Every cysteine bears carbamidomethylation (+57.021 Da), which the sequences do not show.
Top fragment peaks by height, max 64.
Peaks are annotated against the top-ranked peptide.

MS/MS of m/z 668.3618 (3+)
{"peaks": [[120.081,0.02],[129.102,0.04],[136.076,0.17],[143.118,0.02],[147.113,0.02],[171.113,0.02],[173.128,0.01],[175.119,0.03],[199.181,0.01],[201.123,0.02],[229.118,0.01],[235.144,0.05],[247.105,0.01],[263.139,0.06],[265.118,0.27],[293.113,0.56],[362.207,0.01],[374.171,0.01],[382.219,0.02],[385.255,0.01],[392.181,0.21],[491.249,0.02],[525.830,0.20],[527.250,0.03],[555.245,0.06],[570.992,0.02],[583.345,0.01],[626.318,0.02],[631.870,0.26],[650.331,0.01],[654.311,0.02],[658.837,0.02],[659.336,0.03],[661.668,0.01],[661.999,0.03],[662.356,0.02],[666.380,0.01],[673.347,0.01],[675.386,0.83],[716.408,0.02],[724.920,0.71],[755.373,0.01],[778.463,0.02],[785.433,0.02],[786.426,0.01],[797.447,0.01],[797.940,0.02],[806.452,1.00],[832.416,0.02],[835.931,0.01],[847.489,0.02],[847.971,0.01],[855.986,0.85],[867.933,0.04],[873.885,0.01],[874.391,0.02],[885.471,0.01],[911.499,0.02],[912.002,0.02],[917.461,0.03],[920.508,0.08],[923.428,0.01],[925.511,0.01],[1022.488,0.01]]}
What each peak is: 136.076 is imm(Y), 143.118 is GL-CO internal, 171.113 is GL internal, 175.119 is y1, 201.123 is EV-CO internal, 229.118 is EV internal, 235.144 is VY-CO internal, 263.139 is VY internal, 265.118 is a2, 293.113 is b2, 362.207 is VYV internal, 374.171 is b3-H2O, 392.181 is b3, 491.249 is EVYV internal, 525.830 is y9++, 527.250 is a4, 555.245 is b4, 570.992 is y15+++, 583.345 is y10++, 626.318 is a5, 631.870 is y11++, 654.311 is b5, 662.356 is parent-H2O+++, 666.380 is y12-H2O++, 675.386 is y12++, 716.408 is y13-NH3++, 724.920 is y13++, 797.447 is y14-H2O++, 797.940 is y14-NH3++, 806.452 is y14++, 855.986 is y15++, 911.499 is y16-H2O++, 912.002 is y16-NH3++, 920.508 is y16++
Call: YEVYVSPDGLTHRLVVR
Reliability: near certain
Modifications: none
Monoisotopic mass: 2002.0636 Da
Precursor error: -0.0 ppm
Explained intensity: 91%
Precursor neutral mass: 2002.064 Da
Residues the ladder does not order: G9-V16

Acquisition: Conditions of this sample: run type: standard. Fragmentation was done with HCD. Material: synthetic peptides.